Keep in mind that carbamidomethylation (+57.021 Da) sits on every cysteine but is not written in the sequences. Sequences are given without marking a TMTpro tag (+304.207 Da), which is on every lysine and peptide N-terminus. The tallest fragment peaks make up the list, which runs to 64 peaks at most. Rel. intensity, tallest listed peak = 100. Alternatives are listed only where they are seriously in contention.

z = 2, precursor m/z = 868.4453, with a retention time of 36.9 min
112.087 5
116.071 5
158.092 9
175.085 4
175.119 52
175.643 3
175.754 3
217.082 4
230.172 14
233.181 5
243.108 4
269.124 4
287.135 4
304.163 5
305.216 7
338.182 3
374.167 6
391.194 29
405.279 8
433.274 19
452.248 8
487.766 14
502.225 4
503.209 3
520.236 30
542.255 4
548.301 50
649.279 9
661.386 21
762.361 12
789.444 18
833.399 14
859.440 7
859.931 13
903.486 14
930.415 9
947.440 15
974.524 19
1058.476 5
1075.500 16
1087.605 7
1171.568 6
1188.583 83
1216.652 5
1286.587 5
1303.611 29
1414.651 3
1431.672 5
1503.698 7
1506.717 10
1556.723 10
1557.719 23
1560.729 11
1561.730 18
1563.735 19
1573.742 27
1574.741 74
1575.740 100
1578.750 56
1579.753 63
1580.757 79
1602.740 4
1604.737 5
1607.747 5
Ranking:
  QDLQNALEESER	0.99
Mods: only the fixed ones; Precursor mass error: +3.0 ppm; Intensity explained: 48%; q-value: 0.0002; Source protein: Ankycorbin (RAI14, Q9P0K7); Taxon: Homo sapiens; Measured neutral mass: 1734.876 Da; Residues whose order the peaks leave open: none
Assigned peaks:
R-NH3 immonium	112.09
y1-NH3	158.09
y1	175.12
int. ES	217.08
int. QN	243.11
y2-NH3	287.14
y2	304.16
intact tag	305.22
y3-NH3	374.17
y3	391.19
a1	405.28
b1	433.27
y4-H2O	502.23
y4-NH3	503.21
y4	520.24
b2	548.30
y5	649.28
b3	661.39
y6	762.36
b4	789.44
y7	833.40
prec-H2O(2+)	859.44
prec-NH3(2+)	859.93
b5	903.49
y8-NH3	930.42
y8	947.44
b6	974.52
y9-NH3	1058.48
y9	1075.50
b7	1087.61
y10-NH3	1171.57
y10	1188.58
b8	1216.65
y11-NH3	1286.59
y11	1303.61

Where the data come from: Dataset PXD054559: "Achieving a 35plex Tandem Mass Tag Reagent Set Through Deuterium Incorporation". Taxonomy: Homo sapiens. Enzyme used for proteolysis: trypsin. Fragmentation was done with HCD.